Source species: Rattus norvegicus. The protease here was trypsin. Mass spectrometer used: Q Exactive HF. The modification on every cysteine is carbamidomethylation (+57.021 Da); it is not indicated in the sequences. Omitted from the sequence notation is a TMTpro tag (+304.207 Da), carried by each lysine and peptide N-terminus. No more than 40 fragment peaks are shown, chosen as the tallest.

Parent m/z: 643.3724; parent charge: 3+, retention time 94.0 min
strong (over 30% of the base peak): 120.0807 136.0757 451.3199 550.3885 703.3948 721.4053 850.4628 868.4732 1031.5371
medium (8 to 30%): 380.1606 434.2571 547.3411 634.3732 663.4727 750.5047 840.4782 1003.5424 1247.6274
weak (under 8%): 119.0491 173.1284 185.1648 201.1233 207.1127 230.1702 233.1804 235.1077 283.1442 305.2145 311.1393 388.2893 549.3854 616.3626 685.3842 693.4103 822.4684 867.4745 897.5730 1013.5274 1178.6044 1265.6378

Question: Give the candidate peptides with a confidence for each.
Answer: ELSSFYFSIVK - secure, 99%

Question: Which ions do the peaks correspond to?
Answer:
mz,ion
451.32,y(1)
550.39,y(2)
663.47,y(3)
750.50,y(4)
897.57,y(5)
434.26,b(1)
547.34,b(2)
634.37,b(3)
721.41,b(4)
868.47,b(5)
1031.54,b(6)
1178.60,b(7)
1265.64,b(8)
616.36,b(3)-H2O
703.39,b(4)-H2O
850.46,b(5)-H2O
1013.53,b(6)-H2O
1247.63,b(8)-H2O
693.41,a(4)
840.48,a(5)
1003.54,a(6)
173.13,internal LS-CO
201.12,internal LS
207.11,internal SF-CO
235.11,internal SF
283.14,internal FY-CO
311.14,internal FY
120.08,immonium F
136.08,immonium Y
305.21,cleaved tag

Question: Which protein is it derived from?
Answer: Isoleucine--tRNA ligase, mitochondrial (Iars2, A0A0G2K261), residues 793 to 803.